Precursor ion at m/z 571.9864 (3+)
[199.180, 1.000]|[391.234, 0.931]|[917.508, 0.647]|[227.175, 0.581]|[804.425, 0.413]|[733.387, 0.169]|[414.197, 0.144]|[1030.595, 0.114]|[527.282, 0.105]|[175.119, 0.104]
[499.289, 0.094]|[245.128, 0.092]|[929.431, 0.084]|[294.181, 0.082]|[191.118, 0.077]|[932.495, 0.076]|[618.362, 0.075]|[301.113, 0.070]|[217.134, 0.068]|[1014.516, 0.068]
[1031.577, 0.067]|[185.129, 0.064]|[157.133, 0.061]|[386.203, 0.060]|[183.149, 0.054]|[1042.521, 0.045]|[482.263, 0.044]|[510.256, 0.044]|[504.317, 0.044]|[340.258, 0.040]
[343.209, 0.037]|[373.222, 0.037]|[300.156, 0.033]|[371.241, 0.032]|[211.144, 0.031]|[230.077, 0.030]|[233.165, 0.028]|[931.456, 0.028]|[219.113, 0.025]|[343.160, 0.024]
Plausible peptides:
* AFLTLHVGAGTFQPVR, probability 0.90
Elemental formula: C80H124N22O20
Theoretical neutral mass: 1712.9362 Da
Bonds covered: 4 of 15
Order not fixed by the main ion series: A1-F2, L3-V7, G8-Q13, P14-V15
Labelled peaks: 175.119 y1, 191.118 a2, 219.113 b2, 371.241 y3, 932.495 y9

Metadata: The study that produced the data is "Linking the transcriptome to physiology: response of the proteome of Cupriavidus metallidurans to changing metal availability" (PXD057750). Taxon: Cupriavidus metallidurans CH34. Sample details: medium: Tris-buffered mineral salt medium with sodium gluconate. Digestion: trypsin. The peptide ions were fragmented by HCD; the mass spectrometer was Orbitrap Exploris 480.